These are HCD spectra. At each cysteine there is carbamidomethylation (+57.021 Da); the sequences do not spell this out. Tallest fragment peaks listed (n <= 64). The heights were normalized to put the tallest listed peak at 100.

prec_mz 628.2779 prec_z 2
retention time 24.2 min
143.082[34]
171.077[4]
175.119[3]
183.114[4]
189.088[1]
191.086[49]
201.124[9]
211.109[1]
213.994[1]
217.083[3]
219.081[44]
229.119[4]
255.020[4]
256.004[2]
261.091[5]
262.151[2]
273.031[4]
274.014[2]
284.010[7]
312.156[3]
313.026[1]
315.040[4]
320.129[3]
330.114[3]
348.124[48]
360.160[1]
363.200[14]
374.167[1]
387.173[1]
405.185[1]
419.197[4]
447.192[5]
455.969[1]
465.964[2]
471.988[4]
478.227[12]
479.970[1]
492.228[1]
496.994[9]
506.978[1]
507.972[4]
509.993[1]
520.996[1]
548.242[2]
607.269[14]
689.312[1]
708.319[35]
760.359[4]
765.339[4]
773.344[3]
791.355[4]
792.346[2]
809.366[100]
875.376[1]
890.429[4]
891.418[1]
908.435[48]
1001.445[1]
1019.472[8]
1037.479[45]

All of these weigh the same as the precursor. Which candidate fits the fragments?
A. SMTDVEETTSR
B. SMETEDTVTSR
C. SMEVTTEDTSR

The answer is C. Matched b and y ion counts: 6 for A, 7 for B and 14 for C.

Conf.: 99%
Marked peaks: 175.119 -> y1 | 262.151 -> y2 | 363.200 -> y3 | 478.227 -> y4 | 607.269 -> y5 | 708.319 -> y6 | 809.366 -> y7 | 405.185 -> y7^2 | 908.435 -> y8 | 1037.479 -> y9 | 219.081 -> b2 | 348.124 -> b3 | 447.192 -> b4 | 548.242 -> b5 | 791.355 -> y7-H2O | 792.346 -> y7-NH3 | 890.429 -> y8-H2O | 1019.472 -> y9-H2O | 330.114 -> b3-H2O | 191.086 -> a2 | 320.129 -> a3 | 419.197 -> a4 | 171.077 -> internal TS-H2O | 183.114 -> internal VT-H2O | 189.088 -> internal TS | 201.124 -> internal VT | 211.109 -> internal EV-H2O | 217.083 -> internal DT | 229.119 -> internal EV | 261.091 -> internal ME | 360.160 -> internal MEV